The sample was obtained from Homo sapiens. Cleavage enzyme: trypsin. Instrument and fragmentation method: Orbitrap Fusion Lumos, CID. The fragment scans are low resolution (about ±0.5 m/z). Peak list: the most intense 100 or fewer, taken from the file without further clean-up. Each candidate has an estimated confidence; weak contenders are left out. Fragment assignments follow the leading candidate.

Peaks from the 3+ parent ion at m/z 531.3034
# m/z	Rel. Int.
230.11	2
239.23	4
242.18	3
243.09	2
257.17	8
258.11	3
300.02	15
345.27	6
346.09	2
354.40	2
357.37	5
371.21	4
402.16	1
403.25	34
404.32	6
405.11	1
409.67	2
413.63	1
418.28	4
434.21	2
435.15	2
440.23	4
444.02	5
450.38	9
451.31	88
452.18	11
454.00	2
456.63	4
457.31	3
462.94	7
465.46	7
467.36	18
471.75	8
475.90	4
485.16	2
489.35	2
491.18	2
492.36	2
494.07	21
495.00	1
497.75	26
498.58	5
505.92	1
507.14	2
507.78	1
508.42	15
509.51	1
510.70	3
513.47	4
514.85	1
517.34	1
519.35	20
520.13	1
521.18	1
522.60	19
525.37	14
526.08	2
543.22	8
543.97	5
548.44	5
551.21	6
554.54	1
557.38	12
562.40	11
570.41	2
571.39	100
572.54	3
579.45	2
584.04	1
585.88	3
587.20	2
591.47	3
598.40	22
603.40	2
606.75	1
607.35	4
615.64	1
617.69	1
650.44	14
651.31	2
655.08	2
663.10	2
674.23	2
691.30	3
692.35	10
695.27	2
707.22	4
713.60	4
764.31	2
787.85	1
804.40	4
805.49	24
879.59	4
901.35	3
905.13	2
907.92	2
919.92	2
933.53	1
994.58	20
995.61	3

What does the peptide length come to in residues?
A total of 9 residues.

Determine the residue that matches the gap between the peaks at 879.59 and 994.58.
A gap of 114.99 fits aspartate (D), residue mass 115.03.

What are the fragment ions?
451.31 [y1 +K[TMTpro]] | 598.40 [y2 +F] | 300.02 [y2++] | 471.75 [y6++] | 650.44 [b3 +[TMTpro]-VFV] | 879.59 [b6 +GGD] | 994.58 [b7 +D] | 497.75 [b7++] | 571.39 [b8++ +F] | 562.40 [b8-H2O++] | 525.37 [parent-H2O+++] | 452.18 [y1 13C] | 651.31 [b3 13C] | 995.61 [b7 13C]

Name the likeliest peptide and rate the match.
[TMTpro]-VFVGGDDFK[TMTpro] (99%)

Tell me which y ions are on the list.
y1, y2 and y6.

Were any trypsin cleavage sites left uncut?
It has none.